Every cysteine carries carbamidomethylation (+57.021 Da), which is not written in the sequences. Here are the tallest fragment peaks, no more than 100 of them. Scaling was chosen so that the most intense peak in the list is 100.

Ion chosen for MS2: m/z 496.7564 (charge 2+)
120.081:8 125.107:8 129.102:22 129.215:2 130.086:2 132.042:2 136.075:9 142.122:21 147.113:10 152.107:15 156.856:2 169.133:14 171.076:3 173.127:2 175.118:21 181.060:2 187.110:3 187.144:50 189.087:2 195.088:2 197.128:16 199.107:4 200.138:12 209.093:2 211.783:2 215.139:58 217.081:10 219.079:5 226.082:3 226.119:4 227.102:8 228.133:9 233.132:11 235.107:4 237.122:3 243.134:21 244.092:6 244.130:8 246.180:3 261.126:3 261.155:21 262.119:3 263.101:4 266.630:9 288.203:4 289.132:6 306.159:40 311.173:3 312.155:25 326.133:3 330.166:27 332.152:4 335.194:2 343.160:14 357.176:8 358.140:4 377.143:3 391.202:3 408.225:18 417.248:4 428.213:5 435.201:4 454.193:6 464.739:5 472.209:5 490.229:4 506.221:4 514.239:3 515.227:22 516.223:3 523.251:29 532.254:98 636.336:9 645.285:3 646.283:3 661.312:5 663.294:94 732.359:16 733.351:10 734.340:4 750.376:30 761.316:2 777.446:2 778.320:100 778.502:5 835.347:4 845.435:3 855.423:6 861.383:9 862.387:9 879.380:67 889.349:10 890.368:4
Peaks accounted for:
- y1 +K, 147.113
- y2 +N, 261.155
- y3 +F, 408.225
- y4 +D, 523.251
- y5 +I, 636.336
- y6 +N, 750.376
- b2 +IE, 243.134
- b3 +N, 357.176
- b6 +IDF, 732.359
- y1-H2O, 129.102
- y1-NH3, 130.086
- y2-NH3, 244.130
- y3-NH3, 391.202
- y4-NH3, 506.221
- y6-NH3, 733.351
- y7-NH3, 862.387
- a2, 215.139
- int(NID), 343.160
- int(DFN), 377.143
- int(NIDF), 490.229
- imm. F, 120.081
Assignment: IENIDFNK [0.99]
PTMs: none
Elemental formula: C44H69N11O15
Calculated mass: 991.4975 Da
Share of listed intensity explained: 26%
Backbone bonds with an ion: 6 of 7
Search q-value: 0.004
Species: Homo sapiens
Observed mass: 991.498 Da
Termini: one end was not made by the enzyme
Residues the ladder does not order: I1-E2

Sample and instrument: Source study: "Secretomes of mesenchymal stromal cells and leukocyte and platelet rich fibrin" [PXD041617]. The specimen is from Homo sapiens. The study compares the secreted proteome of human bone marrow mesenchymal stromal cells with that of leukocyte- and platelet-rich fibrin, an established growth-factor therapy, in the context of wound healing and regeneration. Conditioned media from three donors per group were analysed by label-free quantitative proteomics, with an additional pooled sample per group. Sample details: material: L-PRF conditioned medium; extract: conditioned medium, 3 kDa ultrafiltration. The sample was digested using trypsin. MS instrument: LTQ Orbitrap Elite | fragmentation: HCD.